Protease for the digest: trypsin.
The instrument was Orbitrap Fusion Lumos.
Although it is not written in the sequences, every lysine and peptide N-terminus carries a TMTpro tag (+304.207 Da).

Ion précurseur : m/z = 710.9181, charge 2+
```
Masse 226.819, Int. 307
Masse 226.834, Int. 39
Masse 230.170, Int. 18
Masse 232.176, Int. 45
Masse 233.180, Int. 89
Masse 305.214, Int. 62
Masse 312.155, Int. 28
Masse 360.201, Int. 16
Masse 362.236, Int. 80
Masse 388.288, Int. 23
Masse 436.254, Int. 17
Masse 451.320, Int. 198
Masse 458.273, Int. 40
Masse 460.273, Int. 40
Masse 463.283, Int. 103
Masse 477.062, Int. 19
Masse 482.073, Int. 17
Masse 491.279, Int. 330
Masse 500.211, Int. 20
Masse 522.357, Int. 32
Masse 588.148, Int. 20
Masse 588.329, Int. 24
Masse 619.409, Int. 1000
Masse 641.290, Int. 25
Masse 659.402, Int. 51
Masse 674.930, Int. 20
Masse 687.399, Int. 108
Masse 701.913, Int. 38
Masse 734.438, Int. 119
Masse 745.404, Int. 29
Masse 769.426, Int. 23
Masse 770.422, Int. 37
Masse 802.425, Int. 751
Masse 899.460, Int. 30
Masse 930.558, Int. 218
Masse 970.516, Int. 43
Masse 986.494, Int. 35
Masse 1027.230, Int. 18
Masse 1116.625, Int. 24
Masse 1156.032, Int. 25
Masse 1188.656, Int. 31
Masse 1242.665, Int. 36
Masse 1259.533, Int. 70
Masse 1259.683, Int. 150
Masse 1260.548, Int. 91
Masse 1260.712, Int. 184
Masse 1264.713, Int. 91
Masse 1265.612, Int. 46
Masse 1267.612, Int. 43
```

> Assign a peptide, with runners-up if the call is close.
GEPVDPAK (confidence 99%)

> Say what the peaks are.
tag ion 305.214 | int. PVD 312.155 | b1+ 362.236 | y1+ 451.320 | a2+ 463.283 | b2+ 491.279 | y2+ 522.357 | b3+ 588.329 | y3+ 619.409 | a4+ 659.402 | b4+ 687.399 | precursor-H2O++ 701.913 | y4+ 734.438 | b5+ 802.425 | y6+ 930.558 | b7+ 970.516